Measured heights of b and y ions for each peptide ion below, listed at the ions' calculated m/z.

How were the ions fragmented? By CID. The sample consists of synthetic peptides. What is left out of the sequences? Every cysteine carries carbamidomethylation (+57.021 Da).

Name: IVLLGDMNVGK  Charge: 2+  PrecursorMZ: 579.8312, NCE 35
(204.134,3) <y2>,
(213.160,22) <b2>,
(303.203,2) <y3>,
(326.244,34) <b3>,
(417.246,4) <y4>,
(439.328,25) <b4>,
(473.755,36) <y9(2+)>,
(496.349,6) <b5>,
(523.289,3) <y10(2+)>,
(548.286,5) <y5>,
(611.376,3) <b6>,
(663.313,14) <y6>,
(720.334,100) <y7>,
(742.417,4) <b7>,
(833.419,40) <y8>,
(856.460,2) <b8>,
(946.503,76) <y9>,
(955.528,9) <b9>,
(1012.550,2) <b10>,
(1045.571,2) <y10>

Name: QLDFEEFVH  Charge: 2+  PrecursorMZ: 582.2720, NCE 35
(242.150,6) <b2>,
(255.145,6) <y2>,
(402.214,50) <y3>,
(404.187,12) <y6(2+)>,
(461.701,19) <y7(2+)>,
(531.256,81) <y4>,
(660.299,100) <y5>,
(807.367,25) <y6>,
(922.394,44) <y7>

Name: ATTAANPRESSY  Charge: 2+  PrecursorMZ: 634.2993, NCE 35
(269.113,7) <y2>,
(345.177,6) <b4>,
(356.145,2) <y3>,
(416.214,13) <b5>,
(462.215,3) <y8(2+)>,
(485.188,5) <y4>,
(497.733,3) <y9(2+)>,
(500.246,2) <b10(2+)>,
(530.257,33) <b6>,
(543.762,18) <b11(2+)>,
(548.257,73) <y10(2+)>,
(598.781,6) <y11(2+)>,
(641.289,2) <y5>,
(738.342,100) <y6>,
(783.411,8) <b8>,
(852.385,80) <y7>,
(912.453,6) <b9>,
(923.422,43) <y8>,
(994.459,18) <y9>,
(999.485,11) <b10>,
(1086.517,4) <b11>,
(1095.506,8) <y10>

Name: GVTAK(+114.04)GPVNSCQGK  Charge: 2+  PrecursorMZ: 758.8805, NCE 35
(258.145,2) <b3>,
(329.182,2) <b4>,
(332.193,1) <y3>,
(473.724,1) <y9(2+)>,
(492.223,4) <y4>,
(571.320,37) <b5>,
(579.255,12) <y5>,
(594.793,27) <y10(2+)>,
(628.341,12) <b6>,
(630.312,24) <y11(2+)>,
(680.836,42) <y12(2+)>,
(685.828,1) <b13(2+)>,
(693.298,24) <y6>,
(730.370,2) <y13(2+)>,
(792.367,1) <y7>,
(824.462,12) <b8>,
(889.420,33) <y8>,
(938.505,6) <b9>,
(946.441,100) <y9>,
(1025.537,3) <b10>,
(1185.568,2) <b11>,
(1188.579,11) <y10>,
(1259.616,3) <y11>,
(1313.627,4) <b12>,
(1370.648,2) <b13>

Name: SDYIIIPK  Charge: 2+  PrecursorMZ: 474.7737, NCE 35
(147.113,10) <y1>,
(203.066,31) <b2>,
(235.670,4) <y4(2+)>,
(244.166,65) <y2>,
(357.250,64) <y3>,
(366.130,41) <b3>,
(373.744,21) <y6(2+)>,
(431.258,15) <y7(2+)>,
(470.334,4) <y4>,
(479.214,3) <b4>,
(583.418,39) <y5>,
(592.298,41) <b5>,
(705.382,38) <b6>,
(746.481,100) <y6>,
(802.435,14) <b7>,
(861.508,2) <y7>